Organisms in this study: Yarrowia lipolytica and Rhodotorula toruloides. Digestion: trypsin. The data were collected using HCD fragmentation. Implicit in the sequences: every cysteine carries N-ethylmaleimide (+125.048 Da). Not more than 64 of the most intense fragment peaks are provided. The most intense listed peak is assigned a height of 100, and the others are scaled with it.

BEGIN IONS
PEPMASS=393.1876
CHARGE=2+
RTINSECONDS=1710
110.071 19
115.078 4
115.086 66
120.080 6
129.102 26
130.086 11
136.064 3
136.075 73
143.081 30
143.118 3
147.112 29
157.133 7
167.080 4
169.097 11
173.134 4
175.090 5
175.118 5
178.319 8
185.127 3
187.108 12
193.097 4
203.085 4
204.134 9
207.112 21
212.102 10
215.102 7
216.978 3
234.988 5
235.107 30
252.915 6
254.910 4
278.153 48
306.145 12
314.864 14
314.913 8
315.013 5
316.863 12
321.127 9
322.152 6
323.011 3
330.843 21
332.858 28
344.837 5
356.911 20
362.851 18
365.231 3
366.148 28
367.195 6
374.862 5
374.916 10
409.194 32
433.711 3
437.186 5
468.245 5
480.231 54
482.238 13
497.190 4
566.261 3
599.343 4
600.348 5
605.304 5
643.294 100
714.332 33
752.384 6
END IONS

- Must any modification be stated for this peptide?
  None.

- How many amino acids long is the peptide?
  A total of 7 residues.

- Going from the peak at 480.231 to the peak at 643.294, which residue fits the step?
  The separation is 163.063, consistent with tyrosine (Y) at residue mass 163.063.

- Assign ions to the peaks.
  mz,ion
115.086,a2
129.102,y1-H2O
130.086,y1-NH3
136.075,imm. Y
143.081,b2
147.112,y1
175.090,internal AM-CO
203.085,internal AM
207.112,internal AY-CO
235.107,internal AY
278.153,y2
306.145,b3
322.152,y5++
366.148,internal YAM
409.194,y3
437.186,internal AYAM
480.231,y4
497.190,internal YAMM
643.294,y5
714.332,y6

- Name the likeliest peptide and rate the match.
  1. AAYAMMK	firm, 99%

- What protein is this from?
  ATP-dependent DNA helicase II subunit 1 (RHTO0S_06e00408g, A0A061B2Q0, Rhodotorula toruloides), residues 91 to 97; it is shared, with other genes numbering 4.

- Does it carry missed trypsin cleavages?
  None present.

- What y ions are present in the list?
  y1, y2, y3, y4, y5 and y6.